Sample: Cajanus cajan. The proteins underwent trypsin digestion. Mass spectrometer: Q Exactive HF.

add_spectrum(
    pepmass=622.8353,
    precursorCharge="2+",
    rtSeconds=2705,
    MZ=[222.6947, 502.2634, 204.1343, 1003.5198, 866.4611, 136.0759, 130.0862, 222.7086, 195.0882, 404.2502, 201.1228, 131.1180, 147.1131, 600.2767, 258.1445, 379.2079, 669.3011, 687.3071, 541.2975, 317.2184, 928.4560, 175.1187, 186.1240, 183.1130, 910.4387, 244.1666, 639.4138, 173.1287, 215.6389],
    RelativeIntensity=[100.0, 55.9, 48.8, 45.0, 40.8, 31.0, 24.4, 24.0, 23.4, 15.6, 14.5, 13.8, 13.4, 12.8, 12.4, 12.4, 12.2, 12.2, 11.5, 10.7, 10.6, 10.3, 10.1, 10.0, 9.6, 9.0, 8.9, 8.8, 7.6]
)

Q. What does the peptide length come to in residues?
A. The peptide is 11 residues long.

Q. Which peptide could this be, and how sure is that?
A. LQHGEYISLGK, probability 99%

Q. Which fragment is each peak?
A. y9^2 = 502.2634, y2 = 204.1343, y9 = 1003.5198, y8 = 866.4611, Imm-Y = 136.0759, y1-NH3 = 130.0862, internal HG = 195.0882, y4 = 404.2502, internal IS = 201.1228, y1 = 147.1131, internal SLG = 258.1445, b3 = 379.2079, y3 = 317.2184, b8 = 928.4560, y2-H2O = 186.1240, internal IS-H2O = 183.1130, b8-H2O = 910.4387, internal IS-CO = 173.1287

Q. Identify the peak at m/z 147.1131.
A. The peak at m/z 147.1131 is assigned to y1, which represents the last residue (K), charge 1+.

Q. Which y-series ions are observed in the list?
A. y1, y2, y3, y4, y8 and y9.